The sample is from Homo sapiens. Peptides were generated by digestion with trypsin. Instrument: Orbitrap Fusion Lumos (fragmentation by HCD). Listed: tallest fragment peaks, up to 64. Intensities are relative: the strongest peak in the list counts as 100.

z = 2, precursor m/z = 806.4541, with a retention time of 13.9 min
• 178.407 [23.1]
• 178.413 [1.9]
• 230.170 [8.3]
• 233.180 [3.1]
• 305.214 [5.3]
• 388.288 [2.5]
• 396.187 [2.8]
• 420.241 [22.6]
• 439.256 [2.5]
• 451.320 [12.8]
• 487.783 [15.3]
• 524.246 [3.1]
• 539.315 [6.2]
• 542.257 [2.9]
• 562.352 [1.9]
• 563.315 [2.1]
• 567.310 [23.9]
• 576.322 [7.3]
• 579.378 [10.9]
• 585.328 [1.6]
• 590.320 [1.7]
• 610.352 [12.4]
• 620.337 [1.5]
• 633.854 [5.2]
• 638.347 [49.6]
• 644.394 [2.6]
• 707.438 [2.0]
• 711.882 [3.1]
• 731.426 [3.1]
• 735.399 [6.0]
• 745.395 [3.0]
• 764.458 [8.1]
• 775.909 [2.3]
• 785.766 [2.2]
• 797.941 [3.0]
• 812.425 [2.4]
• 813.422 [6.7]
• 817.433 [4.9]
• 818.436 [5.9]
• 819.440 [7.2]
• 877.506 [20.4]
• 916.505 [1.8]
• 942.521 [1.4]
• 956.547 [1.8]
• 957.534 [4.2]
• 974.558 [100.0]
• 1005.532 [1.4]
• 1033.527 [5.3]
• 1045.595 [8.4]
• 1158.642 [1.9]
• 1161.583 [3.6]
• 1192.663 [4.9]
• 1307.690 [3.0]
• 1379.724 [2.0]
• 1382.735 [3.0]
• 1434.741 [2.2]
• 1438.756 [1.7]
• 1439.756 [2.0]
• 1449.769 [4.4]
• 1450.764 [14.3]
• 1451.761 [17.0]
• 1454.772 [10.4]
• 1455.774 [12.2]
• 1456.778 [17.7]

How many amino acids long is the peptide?
9 residues in total.

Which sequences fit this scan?
(+304.21)-DFAPP(+15.99)GQQK(+304.21) [0.90]

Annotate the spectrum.
974.558 (y6) | 638.347 (b3) | 567.310 (b2) | 420.241 (b1) | 877.506 (y5) | 487.783 (y6++) | 451.320 (y1) | 610.352 (a3) | 579.378 (y2) | 1045.595 (y7) | 764.458 (y4) | 539.315 (a2) | 735.399 (b4) | 305.214 (tag ion) | 1033.527 (b7) | 1192.663 (y8) | 957.534 (y6-NH3) | 1161.583 (b8) | 524.246 (internal-PP(+15.99)GQQ) | 797.941 (parent-NH3++) | 396.187 (internal-PP(+15.99)GQ) | 439.256 (y5++) | 707.438 (y3) | 562.352 (y2-NH3) | 620.337 (b3-H2O) | 1005.532 (a7)

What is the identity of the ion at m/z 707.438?
m/z 707.438 represents y3, namely the last 3 residues (QQK), charge 1+.

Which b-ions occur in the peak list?
b1, b2, b3, b4, b7 and b8.

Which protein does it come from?
Voltage-gated monoatomic cation channel TMEM109 (TMEM109, Q9BVC6), residues 38 to 46.

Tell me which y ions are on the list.
y1, y2, y3, y4, y5, y6, y7 and y8.